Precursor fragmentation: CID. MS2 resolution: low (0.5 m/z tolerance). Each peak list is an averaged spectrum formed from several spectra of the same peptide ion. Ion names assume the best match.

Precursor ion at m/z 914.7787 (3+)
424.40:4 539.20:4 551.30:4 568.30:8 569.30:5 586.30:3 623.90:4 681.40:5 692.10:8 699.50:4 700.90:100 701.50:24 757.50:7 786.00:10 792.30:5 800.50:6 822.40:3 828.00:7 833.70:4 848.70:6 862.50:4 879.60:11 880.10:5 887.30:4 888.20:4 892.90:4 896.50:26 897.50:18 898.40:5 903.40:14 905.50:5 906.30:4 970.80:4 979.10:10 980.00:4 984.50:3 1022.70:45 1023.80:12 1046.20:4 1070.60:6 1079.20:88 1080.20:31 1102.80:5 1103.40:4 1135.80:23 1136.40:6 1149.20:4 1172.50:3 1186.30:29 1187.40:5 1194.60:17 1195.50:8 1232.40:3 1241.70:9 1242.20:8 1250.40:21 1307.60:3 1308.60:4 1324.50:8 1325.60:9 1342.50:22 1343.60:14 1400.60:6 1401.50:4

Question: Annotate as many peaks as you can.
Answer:
mz,ion
539.20,y4
586.30,b5
700.90,y12²⁺
786.00,y14²⁺
979.10,y17²⁺
1022.70,y18²⁺
1079.20,y19²⁺
1135.80,y20²⁺
1172.50,b10
1186.30,y21²⁺
1241.70,b22²⁺
1250.40,y22²⁺
1324.50,b12-H2O
1325.60,b12-NH3
1342.50,b12
1343.60,b12 iso1
1400.60,y12
1401.50,y12 iso1

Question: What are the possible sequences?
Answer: {"NEQTIISEQEGIPGHSEQLLDYNK": "99%"}

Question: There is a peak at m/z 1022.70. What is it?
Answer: That's y18²⁺ at m/z 1022.70, in other words the last 18 residues (SEQEGIPGHSEQLLDYNK), charge 2+.

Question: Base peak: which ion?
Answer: The peak at m/z 700.90 is assigned to y12²⁺, which represents the last 12 residues (PGHSEQLLDYNK), charge 2+.

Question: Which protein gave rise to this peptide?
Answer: Transcription initiation factor TFIID subunit taf73 (taf73, O74319), residues 214 to 237.